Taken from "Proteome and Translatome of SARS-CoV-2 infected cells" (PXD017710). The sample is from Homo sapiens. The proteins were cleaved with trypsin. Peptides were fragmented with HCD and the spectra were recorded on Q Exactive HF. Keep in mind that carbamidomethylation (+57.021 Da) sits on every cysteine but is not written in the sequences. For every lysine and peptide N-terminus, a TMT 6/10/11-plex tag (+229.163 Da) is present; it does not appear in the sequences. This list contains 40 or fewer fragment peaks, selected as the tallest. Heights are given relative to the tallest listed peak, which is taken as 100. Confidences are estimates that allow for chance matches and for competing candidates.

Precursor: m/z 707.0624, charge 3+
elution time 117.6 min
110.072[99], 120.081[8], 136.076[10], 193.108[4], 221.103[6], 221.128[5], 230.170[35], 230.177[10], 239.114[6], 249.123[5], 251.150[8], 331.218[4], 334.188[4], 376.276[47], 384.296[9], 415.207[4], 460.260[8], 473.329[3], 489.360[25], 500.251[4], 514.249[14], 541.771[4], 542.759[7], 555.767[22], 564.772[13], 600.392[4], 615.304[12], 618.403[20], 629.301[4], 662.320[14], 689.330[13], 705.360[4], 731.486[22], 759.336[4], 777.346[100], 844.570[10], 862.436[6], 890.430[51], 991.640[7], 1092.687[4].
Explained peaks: 376.276: y1, 489.360: y2, 618.403: y3, 731.486: y4, 844.570: y5, 991.640: y6, 1092.687: y7, 331.218: b1, 460.260: b2, 662.320: b4, 777.346: b5, 890.430: b6, 514.249: b7++, 564.772: b8++, 600.392: y3-H2O, 759.336: b5-H2O, 555.767: b8-H2O++, 629.301: b9-H2O++, 862.436: a6, 221.103: internal HT-H2O, 221.128: internal TF-CO, 239.114: internal HT, 249.123: internal TF, 251.150: internal LH, 110.072: immonium H, 120.081: immonium F, 230.170: cleaved tag
Suggested sequence: TESDDLHTFLLEIK, 99%
Mods: only the fixed ones
Explained intensity: 86%
Backbone bonds with an ion: 12 of 13
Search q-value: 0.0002